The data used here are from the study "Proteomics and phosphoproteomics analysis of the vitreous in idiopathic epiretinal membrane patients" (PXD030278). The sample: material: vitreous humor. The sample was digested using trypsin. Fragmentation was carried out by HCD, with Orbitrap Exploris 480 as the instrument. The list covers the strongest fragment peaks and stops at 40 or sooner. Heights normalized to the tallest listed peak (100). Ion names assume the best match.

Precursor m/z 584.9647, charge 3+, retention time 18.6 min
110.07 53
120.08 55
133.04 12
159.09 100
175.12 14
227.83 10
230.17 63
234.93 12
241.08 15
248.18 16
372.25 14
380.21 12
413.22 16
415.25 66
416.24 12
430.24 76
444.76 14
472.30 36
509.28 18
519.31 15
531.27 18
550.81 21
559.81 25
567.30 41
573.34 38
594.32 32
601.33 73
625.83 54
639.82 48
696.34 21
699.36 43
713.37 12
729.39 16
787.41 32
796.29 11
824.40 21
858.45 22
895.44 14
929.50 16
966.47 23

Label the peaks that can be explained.
175.12 y1
430.24 y4
567.30 y5
696.34 y6
824.40 y7
895.44 y8
966.47 y9
415.25 b2
601.33 b3
787.41 b4
858.45 b5
413.22 y4-NH3
573.34 a3
110.07 H immonium
159.09 W immonium
230.17 whole tag

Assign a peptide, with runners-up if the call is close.
(+229.16)-GQWWAAQEHPSAR
Confidence: firm, 99%

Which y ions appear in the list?
y1, y4, y5, y6, y7, y8 and y9.